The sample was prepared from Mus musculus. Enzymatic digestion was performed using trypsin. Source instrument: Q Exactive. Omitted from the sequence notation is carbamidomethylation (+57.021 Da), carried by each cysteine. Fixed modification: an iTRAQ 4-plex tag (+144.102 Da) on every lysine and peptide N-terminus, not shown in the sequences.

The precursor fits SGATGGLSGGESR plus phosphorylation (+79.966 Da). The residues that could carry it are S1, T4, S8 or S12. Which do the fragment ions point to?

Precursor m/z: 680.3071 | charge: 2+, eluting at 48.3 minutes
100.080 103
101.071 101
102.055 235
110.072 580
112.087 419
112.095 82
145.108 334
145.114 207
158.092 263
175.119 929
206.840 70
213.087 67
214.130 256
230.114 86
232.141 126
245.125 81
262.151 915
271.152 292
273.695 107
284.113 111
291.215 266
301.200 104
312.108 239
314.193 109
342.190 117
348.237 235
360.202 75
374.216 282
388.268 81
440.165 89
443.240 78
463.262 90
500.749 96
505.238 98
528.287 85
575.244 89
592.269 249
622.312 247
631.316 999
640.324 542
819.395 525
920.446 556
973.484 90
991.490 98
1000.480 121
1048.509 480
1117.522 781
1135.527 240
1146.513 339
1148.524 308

The modification lies on S1, hence S(ph)GATGGLSGGESR. S1 fits b1 at 312.108, y10 at 920.446 and y12 at 1048.509; the alternative, T4, fails to. A modification at S1 accounts for y9 at 819.395, y10 at 920.446 and y12 at 1048.509, whereas one at S8 does not. y2 at 262.151, y9 at 819.395 and y10 at 920.446 will fit S1 but will not fit S12.

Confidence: 99%
Annotated peaks: imm. E = 102.055; imm. R-NH3 = 112.087; cleaved tag = 145.108; y1-NH3 = 158.092; y1 = 175.119; int(GAT) = 230.114; y2-NH3 = 245.125; y2 = 262.151; b2-H3PO4 = 271.152; a1 = 284.113; b1 = 312.108; b3-H3PO4 = 342.190; b3 = 440.165; b4-H3PO4 = 443.240; y5 = 505.238; y6-NH3 = 575.244; y6 = 592.269; precursor-H3PO4++ = 631.316; y9 = 819.395; y10 = 920.446; y11 = 991.490; b11-H3PO4 = 1000.480; y12 = 1048.509